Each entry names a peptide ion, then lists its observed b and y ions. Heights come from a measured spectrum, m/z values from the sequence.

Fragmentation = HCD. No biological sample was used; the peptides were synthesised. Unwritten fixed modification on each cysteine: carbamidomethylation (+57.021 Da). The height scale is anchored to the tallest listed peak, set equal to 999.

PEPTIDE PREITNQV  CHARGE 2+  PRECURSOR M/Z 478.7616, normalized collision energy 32
118.086 (170) y1+; 246.145 (100) y2+; 248.648 (50) b4++; 254.161 (150) b2+; 299.171 (80) b5++; 356.193 (310) b6++; 383.204 (230) b3+; 420.222 (190) b7++; 461.235 (60) y4+; 496.288 (509) b4+
597.336 (569) b5+; 711.378 (999) b6+; 839.437 (270) b7+

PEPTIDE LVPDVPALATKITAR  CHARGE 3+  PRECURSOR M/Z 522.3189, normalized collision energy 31
175.119 (28) y1+; 213.160 (183) b2+; 294.695 (28) y5++; 345.219 (28) y6++; 347.204 (56) y3+; 380.737 (14) y7++; 437.279 (28) y8++; 460.288 (113) y4+; 472.798 (28) y9++; 521.324 (999) y10++
570.859 (310) y11++; 588.383 (56) y5+; 628.372 (225) y12++; 676.898 (577) y13++; 689.430 (99) y6+; 760.468 (127) y7+; 873.552 (56) y8+; 944.589 (42) y9+; 1041.641 (338) y10+

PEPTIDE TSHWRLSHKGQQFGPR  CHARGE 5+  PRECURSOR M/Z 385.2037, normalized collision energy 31
136.589 (60) y2++; 165.100 (20) y3++; 175.119 (450) y1+; 189.087 (60) b2+; 238.634 (20) y4++; 272.172 (589) y2+; 326.146 (30) b3+; 329.193 (999) y3+; 334.667 (20) b5++; 391.209 (30) b6++
397.544 (10) b10+++; 434.725 (20) b7++; 440.230 (90) b11+++; 470.929 (20) y12+++; 476.262 (170) y4+; 503.254 (60) b8++; 532.955 (20) y13+++; 567.302 (30) b9++; 595.812 (20) b10++; 604.320 (60) y5+
659.842 (20) b11++; 868.442 (20) b7+; 1005.501 (10) b8+

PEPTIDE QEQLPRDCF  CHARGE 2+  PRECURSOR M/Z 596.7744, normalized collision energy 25
166.086 (70) y1+; 258.108 (90) b2+; 386.167 (90) b3+; 404.195 (20) y6++; 499.251 (40) b4+; 514.235 (80) b8++; 694.298 (999) y5+; 807.382 (160) y6+; 935.440 (190) y7+; 1064.483 (50) y8+

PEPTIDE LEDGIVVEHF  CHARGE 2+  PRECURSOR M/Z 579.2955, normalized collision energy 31
243.134 (999) b2+; 303.145 (759) y2+; 358.161 (200) b3+; 415.182 (260) b4+; 432.188 (390) y3+; 528.266 (60) b5+; 531.256 (420) y4+; 627.335 (30) b6+; 630.325 (759) y5+; 743.409 (100) y6+
800.430 (320) y7+; 915.457 (979) y8+; 1044.500 (260) y9+

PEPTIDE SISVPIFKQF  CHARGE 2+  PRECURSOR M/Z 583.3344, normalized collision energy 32
166.086 (79) y1+; 201.123 (761) b2+; 288.155 (602) b3+; 294.145 (159) y2+; 387.224 (32) b4+; 390.226 (428) y6++; 422.240 (333) y3+; 569.308 (301) y4+; 597.361 (63) b6+; 682.392 (48) y5+
779.445 (999) y6+; 878.513 (48) y7+; 965.545 (127) y8+; 1000.583 (16) b9+

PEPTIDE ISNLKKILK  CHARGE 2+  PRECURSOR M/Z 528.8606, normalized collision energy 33
147.113 (440) y1+; 201.123 (170) b2+; 260.197 (240) y2+; 315.166 (280) b3+; 371.781 (40) y6++; 373.281 (110) y3+; 399.266 (30) b7++; 428.250 (80) b4+; 428.803 (230) y7++; 455.808 (30) b8++
472.319 (999) y8++; 501.376 (220) y4+; 556.345 (40) b5+; 629.471 (320) y5+; 684.440 (260) b6+; 742.555 (180) y6+; 797.524 (390) b7+; 856.598 (220) y7+; 910.608 (160) b8+; 943.630 (350) y8+

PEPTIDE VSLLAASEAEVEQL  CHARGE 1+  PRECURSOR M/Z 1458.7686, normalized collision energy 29
260.160 (80) y2+; 300.192 (70) b3+; 389.203 (90) y3+; 413.276 (50) b4+; 484.313 (200) b5+; 555.350 (350) b6+; 642.382 (160) b7+; 688.351 (60) y6+; 771.425 (430) b8+; 817.394 (50) y7+
842.462 (659) b9+; 904.426 (70) y8+; 971.504 (999) b10+; 1070.573 (390) b11+; 1199.615 (180) b12+; 1327.674 (50) b13+

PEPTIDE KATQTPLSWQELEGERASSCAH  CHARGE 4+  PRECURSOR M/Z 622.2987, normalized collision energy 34
156.077 (999) y1+; 200.139 (20) b2+; 227.114 (150) y2+; 265.650 (20) b5++; 301.187 (30) b3+; 314.177 (40) b6++; 387.145 (50) y3+; 394.677 (20) y7++; 414.235 (40) b8++; 429.246 (60) b4+
459.198 (10) y8++; 474.177 (50) y4+; 487.709 (240) y9++; 530.293 (340) b5+; 552.230 (280) y10++; 561.209 (40) y5+; 571.304 (10) b10++; 608.772 (390) y11++; 627.346 (40) b6+; 632.246 (30) y6+
635.825 (10) b11++; 652.967 (30) y17+++; 673.294 (679) y12++; 737.323 (350) y13++; 740.430 (220) b7+; 788.347 (40) y7+; 827.462 (290) b8+; 830.363 (110) y14++; 873.879 (150) y15++; 930.421 (20) y16++
974.411 (80) y9+; 1013.541 (80) b9+; 1103.453 (80) y10+; 1216.537 (50) y11+; 1345.580 (20) y12+